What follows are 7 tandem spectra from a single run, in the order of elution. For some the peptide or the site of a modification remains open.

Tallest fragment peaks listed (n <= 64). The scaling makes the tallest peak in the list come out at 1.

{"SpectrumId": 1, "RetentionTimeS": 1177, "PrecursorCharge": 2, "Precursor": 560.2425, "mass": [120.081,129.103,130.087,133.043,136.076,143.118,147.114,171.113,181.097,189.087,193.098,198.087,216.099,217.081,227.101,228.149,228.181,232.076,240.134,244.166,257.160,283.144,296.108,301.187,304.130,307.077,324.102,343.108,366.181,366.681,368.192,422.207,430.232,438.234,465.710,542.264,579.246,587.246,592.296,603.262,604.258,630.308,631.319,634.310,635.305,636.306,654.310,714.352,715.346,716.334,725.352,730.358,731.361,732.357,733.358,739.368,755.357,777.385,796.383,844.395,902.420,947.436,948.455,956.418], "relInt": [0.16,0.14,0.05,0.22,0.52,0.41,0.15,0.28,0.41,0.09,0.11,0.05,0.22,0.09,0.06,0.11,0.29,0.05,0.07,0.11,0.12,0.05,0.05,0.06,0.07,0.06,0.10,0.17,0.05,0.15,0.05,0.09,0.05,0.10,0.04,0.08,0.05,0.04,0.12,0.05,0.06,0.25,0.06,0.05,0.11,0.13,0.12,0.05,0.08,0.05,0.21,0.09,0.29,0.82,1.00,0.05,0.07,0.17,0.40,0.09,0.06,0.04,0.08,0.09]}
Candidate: YC(+57.02)AATD(+57.02)YAK
Assignment confidence: long shot, 25%
Also possible: something unlisted - likely, 75%
Explained peaks: {"129.103": "y1-H2O", "130.087": "y1-NH3", "133.043": "immonium C(cam)", "136.076": "immonium Y", "147.114": "y1", "296.108": "a2", "324.102": "b2", "636.306": "y5-H2O", "654.310": "y5", "725.352": "y6", "796.383": "y7", "956.418": "y8"}

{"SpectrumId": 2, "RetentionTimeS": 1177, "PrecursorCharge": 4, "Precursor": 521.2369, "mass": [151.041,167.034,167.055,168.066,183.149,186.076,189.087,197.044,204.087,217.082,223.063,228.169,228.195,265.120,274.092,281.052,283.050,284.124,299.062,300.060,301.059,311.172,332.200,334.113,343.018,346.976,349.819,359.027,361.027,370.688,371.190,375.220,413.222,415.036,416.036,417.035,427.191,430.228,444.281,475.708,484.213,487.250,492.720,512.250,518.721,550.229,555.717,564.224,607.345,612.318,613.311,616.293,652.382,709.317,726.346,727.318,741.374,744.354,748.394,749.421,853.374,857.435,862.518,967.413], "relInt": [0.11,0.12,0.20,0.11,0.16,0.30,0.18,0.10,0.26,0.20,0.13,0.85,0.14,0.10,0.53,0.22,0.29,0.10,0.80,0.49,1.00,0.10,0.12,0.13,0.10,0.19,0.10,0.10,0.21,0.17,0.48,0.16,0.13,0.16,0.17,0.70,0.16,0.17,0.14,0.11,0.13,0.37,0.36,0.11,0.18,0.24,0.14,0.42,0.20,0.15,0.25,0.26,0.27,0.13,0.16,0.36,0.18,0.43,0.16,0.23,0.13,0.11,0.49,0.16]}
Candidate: KHDEDIDNC(+57.02)PLQEGPGEK with an M+1 precursor
Assignment confidence: very likely, 90%
PTMs: carbamidomethylation on C9
Explained peaks: {"427.191": "b7++", "430.228": "y4", "484.213": "b8++", "487.250": "y5", "555.717": "b9-NH3++", "564.224": "b9++", "616.293": "y6", "726.346": "y7-H2O", "727.318": "y7-NH3", "744.354": "y7", "853.374": "b7", "857.435": "y8", "967.413": "b8"}

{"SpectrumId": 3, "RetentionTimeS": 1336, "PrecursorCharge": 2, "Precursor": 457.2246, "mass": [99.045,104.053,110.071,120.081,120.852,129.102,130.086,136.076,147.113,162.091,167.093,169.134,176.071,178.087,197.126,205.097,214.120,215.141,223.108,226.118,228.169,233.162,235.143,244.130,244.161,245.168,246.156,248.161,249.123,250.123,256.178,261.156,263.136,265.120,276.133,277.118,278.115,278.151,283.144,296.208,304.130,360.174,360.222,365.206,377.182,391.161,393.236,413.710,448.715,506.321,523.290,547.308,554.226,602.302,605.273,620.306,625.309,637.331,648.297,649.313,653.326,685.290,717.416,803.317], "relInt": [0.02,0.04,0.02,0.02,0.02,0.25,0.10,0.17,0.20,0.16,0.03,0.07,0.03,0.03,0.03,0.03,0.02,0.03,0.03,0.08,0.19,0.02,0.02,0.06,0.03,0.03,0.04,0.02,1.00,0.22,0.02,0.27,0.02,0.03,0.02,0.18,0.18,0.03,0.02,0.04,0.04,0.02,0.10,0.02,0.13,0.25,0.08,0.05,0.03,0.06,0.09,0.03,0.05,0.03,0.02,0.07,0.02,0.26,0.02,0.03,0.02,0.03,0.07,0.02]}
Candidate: (+26.02)-SYNYVNK
Assignment confidence: very likely, 85%
Also possible: something unlisted - long shot, 15%
PTMs: an acetaldehyde adduct on the N-terminus; Error: +0.6 ppm
Explained peaks: {"129.102": "y1-H2O", "130.086": "y1-NH3", "136.076": "immonium Y", "147.113": "y1", "214.120": "VN internal", "244.130": "y2-NH3", "249.123": "a2", "261.156": "y2", "277.118": "b2", "278.115": "YN internal", "360.222": "y3", "377.182": "NYV internal", "391.161": "b3", "448.715": "precursor-NH3++", "523.290": "y4", "554.226": "b4", "620.306": "y5-NH3", "637.331": "y5"}

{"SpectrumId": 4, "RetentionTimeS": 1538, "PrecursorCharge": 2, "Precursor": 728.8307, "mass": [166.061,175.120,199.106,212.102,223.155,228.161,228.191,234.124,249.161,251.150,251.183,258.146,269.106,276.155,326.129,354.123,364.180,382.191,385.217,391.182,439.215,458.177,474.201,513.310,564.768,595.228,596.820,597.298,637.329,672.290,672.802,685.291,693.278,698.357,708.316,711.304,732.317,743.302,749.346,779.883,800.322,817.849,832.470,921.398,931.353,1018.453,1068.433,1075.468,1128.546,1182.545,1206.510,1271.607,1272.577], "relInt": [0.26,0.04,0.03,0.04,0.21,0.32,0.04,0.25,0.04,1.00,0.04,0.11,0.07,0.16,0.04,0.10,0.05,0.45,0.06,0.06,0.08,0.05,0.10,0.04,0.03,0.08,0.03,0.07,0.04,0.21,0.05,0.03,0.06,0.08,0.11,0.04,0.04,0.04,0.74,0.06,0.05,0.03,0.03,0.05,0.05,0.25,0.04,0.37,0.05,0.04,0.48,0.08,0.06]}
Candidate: LHMGPGDPNFDEK
Assignment confidence: near certain, 99%
PTMs: none; Error: +1.1 ppm; Specificity: one end was not made by the enzyme
Explained peaks: {"212.102": "PN internal", "223.155": "a2", "251.150": "b2", "258.146": "y2-H2O", "269.106": "HM internal", "276.155": "y2", "326.129": "HMG internal", "364.180": "b3-H2O", "382.191": "b3", "391.182": "y3", "439.215": "b4", "474.201": "DPNF internal", "672.290": "y12++", "708.316": "b7", "732.317": "y6-NH3", "749.346": "y6", "921.398": "y8", "1018.453": "y9", "1075.468": "y10", "1206.510": "y11"}

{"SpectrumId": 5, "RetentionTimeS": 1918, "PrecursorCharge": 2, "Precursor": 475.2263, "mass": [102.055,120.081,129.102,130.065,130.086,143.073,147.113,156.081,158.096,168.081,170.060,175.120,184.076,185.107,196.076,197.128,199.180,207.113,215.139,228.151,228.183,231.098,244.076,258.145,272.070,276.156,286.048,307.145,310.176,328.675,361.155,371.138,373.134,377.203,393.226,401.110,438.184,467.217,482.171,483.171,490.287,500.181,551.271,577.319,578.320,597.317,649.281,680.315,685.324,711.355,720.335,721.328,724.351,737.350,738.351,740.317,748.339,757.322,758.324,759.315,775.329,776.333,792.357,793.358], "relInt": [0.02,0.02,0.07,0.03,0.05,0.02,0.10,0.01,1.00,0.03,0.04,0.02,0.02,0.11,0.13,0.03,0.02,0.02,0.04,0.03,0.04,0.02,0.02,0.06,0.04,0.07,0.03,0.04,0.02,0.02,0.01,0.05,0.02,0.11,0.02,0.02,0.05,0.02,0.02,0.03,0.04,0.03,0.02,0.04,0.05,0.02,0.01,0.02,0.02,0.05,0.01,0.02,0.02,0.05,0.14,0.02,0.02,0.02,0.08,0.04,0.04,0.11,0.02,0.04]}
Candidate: (+26.02)-WC(+57.02)SLTEK
Assignment confidence: very likely, 85%
Also possible: something unlisted - long shot, 15%
PTMs: an acetaldehyde adduct on the N-terminus and carbamidomethylation on C2; Error: +0.6 ppm
Explained peaks: {"102.055": "immonium E", "129.102": "y1-H2O", "130.086": "y1-NH3", "147.113": "y1", "185.107": "a1", "258.145": "y2-H2O", "276.156": "y2", "373.134": "b2", "377.203": "y3", "490.287": "y4", "577.319": "y5", "737.350": "y6"}

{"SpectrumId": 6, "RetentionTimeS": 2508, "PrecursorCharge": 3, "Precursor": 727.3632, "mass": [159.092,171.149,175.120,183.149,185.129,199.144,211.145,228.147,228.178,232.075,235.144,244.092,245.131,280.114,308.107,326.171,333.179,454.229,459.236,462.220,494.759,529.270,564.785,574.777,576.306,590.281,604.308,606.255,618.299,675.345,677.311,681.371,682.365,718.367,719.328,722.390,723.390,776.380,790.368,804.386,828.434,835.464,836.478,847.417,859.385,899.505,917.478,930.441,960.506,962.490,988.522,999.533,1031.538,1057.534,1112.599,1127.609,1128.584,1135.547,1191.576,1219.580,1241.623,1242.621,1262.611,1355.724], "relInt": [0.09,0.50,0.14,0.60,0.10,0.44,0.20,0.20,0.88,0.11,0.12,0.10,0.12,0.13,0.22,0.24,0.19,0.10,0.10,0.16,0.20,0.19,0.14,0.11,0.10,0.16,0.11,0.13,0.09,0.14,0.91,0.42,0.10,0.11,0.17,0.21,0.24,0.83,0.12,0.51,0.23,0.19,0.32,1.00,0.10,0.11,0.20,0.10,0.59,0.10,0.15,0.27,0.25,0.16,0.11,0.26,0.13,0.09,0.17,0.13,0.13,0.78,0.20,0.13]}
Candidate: VVYGGGAAEIAC(+57.02)ALAVSQEADK with an M+1 precursor
Assignment confidence: near certain, 99%
PTMs: carbamidomethylation on C12
Explained peaks: {"171.149": "a2", "185.129": "IA internal", "199.144": "b2", "232.075": "AC(+57.02) internal", "333.179": "y3", "462.220": "y4", "590.281": "y5", "604.308": "b7", "675.345": "b8", "677.311": "y6", "776.380": "y7", "804.386": "b9", "847.417": "y8", "917.478": "b10", "960.506": "y9", "988.522": "b11", "1031.538": "y10", "1191.576": "y11", "1219.580": "b13", "1262.611": "y12"}

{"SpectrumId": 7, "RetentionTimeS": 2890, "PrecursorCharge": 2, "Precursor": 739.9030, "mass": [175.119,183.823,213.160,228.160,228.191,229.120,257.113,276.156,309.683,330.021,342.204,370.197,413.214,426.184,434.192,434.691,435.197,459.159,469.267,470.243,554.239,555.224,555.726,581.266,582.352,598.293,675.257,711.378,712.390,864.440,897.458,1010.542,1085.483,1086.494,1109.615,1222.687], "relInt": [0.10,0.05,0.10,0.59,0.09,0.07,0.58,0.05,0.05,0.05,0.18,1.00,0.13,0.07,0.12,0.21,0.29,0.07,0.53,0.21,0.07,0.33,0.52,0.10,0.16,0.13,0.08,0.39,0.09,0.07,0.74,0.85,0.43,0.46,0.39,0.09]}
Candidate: (+27.99)-EVLVLWLQGHEK
Assignment confidence: very likely, 90%
PTMs: formylation on the N-terminus; Error: -1.0 ppm
Explained peaks: {"213.160": "VL internal", "229.120": "a2", "257.113": "b2", "276.156": "y2", "342.204": "a3", "370.197": "b3", "413.214": "y3", "469.267": "b4", "581.266": "y5-NH3", "582.352": "b5", "598.293": "y5", "711.378": "y6", "897.458": "y7", "1010.542": "y8", "1109.615": "y9", "1222.687": "y10"}

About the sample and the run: The sample was obtained from Equus caballus. Paired proteomic comparison of seminal plasma and spermatozoa fractions obtained from the same ejaculates of adult stallions. The aim is to compare abundance-based functional specialization between the two semen compartments. Sample conditions: material: spermatozoa (semen pellet). The protease used was trypsin. Instrument and fragmentation method: Q Exactive HF, HCD.